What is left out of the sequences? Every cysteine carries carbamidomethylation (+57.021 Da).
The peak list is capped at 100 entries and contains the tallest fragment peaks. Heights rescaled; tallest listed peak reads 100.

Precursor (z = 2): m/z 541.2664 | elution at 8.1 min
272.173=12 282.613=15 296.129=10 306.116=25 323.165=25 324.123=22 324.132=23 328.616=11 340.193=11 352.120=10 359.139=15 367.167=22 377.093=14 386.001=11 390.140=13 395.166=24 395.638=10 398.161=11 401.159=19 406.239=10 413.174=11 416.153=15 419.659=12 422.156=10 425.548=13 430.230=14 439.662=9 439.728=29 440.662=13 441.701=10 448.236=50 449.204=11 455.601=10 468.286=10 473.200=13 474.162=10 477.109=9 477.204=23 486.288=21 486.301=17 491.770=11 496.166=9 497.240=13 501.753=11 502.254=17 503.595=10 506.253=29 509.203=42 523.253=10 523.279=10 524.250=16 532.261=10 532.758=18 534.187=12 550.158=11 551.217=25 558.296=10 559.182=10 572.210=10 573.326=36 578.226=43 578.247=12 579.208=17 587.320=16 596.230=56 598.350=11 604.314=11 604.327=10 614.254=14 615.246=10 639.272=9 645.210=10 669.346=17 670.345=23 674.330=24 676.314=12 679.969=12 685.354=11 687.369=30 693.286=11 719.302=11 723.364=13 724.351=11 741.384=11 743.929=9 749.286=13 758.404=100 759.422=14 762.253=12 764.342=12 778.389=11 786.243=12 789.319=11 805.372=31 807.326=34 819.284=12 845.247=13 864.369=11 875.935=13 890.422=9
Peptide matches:
1. ADHANSPNKK, high
Modified residues: none
Monoisotopic mass: 1080.5312 Da
Mass error: -12.0 ppm
Intensity explained: 41%
Bonds covered: 7 of 9
Order not shown by the fragments: A1-D2
Peak assignments: {"a3": 296.129, "b3-H2O": 306.116, "b3": 324.132, "internal-PNK": 340.193, "a4": 367.167, "b4": 395.166, "internal-NSPN": 413.174, "y8-NH3²⁺": 439.728, "y8²⁺": 448.236, "y4-H2O": 468.286, "y4": 486.301, "y9-NH3²⁺": 497.240, "b5": 509.203, "prec-H2O²⁺": 532.261, "prec-NH3²⁺": 532.758, "y5": 573.326, "b6-H2O": 578.226, "b6-NH3": 579.208, "b6": 596.230, "y6-NH3": 670.345, "y6": 687.369, "b7": 693.286, "y7-NH3": 741.384, "y7": 758.404, "b8-H2O": 789.319, "b8": 807.326}

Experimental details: Conditions of this sample: organism: Macaca fascicularis; material: sperm. The protease used was trypsin. Instrument of acquisition: timsTOF Pro.